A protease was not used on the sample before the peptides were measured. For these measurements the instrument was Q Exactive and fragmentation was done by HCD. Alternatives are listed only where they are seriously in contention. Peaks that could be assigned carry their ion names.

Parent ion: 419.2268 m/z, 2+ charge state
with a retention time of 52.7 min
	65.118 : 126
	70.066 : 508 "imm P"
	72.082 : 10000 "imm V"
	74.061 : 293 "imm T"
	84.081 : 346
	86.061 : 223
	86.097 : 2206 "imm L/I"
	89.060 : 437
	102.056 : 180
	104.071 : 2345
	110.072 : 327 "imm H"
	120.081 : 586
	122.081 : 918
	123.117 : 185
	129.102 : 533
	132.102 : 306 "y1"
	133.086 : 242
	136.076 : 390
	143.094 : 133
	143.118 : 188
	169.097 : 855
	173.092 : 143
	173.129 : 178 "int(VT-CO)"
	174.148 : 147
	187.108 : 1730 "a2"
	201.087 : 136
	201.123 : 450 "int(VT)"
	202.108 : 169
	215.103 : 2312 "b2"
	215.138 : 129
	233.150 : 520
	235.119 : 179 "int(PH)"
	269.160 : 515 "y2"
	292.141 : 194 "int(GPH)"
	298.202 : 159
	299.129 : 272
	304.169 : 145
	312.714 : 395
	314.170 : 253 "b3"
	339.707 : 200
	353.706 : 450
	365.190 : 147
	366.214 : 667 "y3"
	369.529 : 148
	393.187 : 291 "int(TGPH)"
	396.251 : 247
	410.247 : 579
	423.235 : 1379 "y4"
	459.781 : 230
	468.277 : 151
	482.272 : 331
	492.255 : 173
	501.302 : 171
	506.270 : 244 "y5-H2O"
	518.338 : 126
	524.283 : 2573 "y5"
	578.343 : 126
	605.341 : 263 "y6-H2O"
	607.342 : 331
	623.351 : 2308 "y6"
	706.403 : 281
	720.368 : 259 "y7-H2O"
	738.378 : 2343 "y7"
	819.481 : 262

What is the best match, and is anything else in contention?
VDVTGPHL
Match confidence: 99%

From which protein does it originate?
Proteasome subunit beta type-7 (PSMB7, Q99436), residues 146 to 153.

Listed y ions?
y1, y2, y3, y4, y5, y6 and y7.

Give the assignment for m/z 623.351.
Peak m/z 623.351 -> y6: the last 6 residues (VTGPHL), charge 1+.

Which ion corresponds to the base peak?
m/z 72.082 is due to imm V, that is, the immonium ion of valine.